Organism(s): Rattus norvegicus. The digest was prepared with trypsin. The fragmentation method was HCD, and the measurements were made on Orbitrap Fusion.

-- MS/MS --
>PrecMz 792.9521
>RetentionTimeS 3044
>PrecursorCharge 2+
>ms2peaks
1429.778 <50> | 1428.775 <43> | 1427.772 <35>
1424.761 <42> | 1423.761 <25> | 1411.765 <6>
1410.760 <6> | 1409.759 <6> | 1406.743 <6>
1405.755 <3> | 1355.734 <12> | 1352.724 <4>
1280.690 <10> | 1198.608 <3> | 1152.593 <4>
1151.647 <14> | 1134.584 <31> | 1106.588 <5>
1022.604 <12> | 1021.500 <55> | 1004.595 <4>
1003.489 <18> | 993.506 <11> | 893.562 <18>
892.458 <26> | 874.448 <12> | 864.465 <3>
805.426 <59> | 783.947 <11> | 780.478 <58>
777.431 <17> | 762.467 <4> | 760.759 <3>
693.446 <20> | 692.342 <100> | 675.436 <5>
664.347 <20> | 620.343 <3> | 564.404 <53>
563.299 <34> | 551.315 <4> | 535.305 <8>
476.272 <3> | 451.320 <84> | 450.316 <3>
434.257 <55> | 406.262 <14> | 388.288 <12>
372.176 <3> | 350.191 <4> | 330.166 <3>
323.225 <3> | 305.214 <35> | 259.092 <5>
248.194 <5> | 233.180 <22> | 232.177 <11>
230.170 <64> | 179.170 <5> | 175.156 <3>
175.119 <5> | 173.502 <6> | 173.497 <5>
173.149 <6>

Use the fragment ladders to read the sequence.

At charge 2+, a precursor m/z of 792.9521 gives a neutral mass of 1583.890 Da.

y ions: C-terminus first, starting mass water plus a proton (19.018):
y1 451.320: +432.302 = K(+304.21)
y2 564.404: +113.084 = L/I
y3 693.446: +129.042 = E
y4 780.478: +87.032 = S
y5 893.562: +113.084 = L/I
y6 1022.604: +129.042 = E
y7 1151.647: +129.043 = E
Final y -> MH+: 433.25 = E with the terminal +304.21

Start at 1.007 (a proton) and follow the b series from the N-terminus:
b1 434.257: +433.250 = E with the terminal +304.21
b2 563.299: +129.042 = E
b3 692.342: +129.043 = E
b4 805.426: +113.084 = L/I
b5 892.458: +87.032 = S
b6 1021.500: +129.042 = E
b7 1134.584: +113.084 = L/I
(MH+ - H2O) less the final b ion: 432.30 = K(+304.21)

Matched to [TMTpro]-EEEISELK[TMTpro], 1583.890 Da calc. The mass differences alone cannot distinguish L from I.

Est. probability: 0.99
Labelled peaks: 259.092 -> internal EE, 305.214 -> intact tag, 330.166 -> internal EIS, 372.176 -> internal EEI, 406.262 -> a1+, 434.257 -> b1+, 451.320 -> y1+, 535.305 -> a2+, 563.299 -> b2+, 564.404 -> y2+, 664.347 -> a3+, 675.436 -> y3-H2O+, 692.342 -> b3+, 693.446 -> y3+, 762.467 -> y4-H2O+, 777.431 -> a4+, 780.478 -> y4+, 783.947 -> parent-H2O++, 805.426 -> b4+, 864.465 -> a5+, 874.448 -> b5-H2O+, 892.458 -> b5+, 893.562 -> y5+, 993.506 -> a6+, 1003.489 -> b6-H2O+, 1004.595 -> y6-H2O+, 1021.500 -> b6+, 1022.604 -> y6+, 1106.588 -> a7+, 1134.584 -> b7+, 1151.647 -> y7+